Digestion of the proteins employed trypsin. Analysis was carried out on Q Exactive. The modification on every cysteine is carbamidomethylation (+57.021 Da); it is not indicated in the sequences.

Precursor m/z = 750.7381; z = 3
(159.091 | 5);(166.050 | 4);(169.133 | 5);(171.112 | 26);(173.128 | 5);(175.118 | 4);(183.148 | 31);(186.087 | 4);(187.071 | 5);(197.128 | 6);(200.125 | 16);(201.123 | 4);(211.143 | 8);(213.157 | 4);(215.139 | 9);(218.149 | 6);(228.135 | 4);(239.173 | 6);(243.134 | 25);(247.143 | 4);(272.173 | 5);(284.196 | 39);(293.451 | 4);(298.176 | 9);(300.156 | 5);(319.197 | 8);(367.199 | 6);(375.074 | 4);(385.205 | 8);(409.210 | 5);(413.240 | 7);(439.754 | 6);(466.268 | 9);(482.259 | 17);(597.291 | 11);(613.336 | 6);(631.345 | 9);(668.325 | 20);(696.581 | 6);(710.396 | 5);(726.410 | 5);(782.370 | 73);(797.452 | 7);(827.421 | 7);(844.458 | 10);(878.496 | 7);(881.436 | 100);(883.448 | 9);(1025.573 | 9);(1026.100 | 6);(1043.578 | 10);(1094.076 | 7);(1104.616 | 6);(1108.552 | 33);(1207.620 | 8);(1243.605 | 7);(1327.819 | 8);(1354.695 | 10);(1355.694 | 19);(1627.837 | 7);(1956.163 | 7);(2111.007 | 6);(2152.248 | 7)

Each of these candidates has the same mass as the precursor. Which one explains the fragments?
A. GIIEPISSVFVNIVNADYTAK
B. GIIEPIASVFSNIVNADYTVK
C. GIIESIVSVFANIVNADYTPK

A
Matched fragment ions of the b and y series: 17 for A, 4 for B and 3 for C.

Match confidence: 99%
What each peak is: 171.11 -> b2 | 183.15 -> internal PI-CO | 186.09 -> internal NA | 187.07 -> internal AD | 201.12 -> y2-NH3 | 211.14 -> internal PI | 215.14 -> internal IE-CO | 218.15 -> y2 | 228.14 -> internal NI | 243.13 -> internal IE | 247.14 -> internal VF | 284.20 -> b3 | 298.18 -> internal PIS | 319.20 -> y3 | 385.21 -> internal PISS | 413.24 -> b4 | 482.26 -> y4 | 597.29 -> y5 | 631.35 -> internal PISSVF | 668.33 -> y6 | 710.40 -> b7 | 782.37 -> y7 | 797.45 -> b8 | 878.50 -> b9-H2O | 881.44 -> y8 | 1025.57 -> b10-H2O | 1043.58 -> b10 | 1108.55 -> y10 | 1207.62 -> y11 | 1354.70 -> y12 | 1627.84 -> y15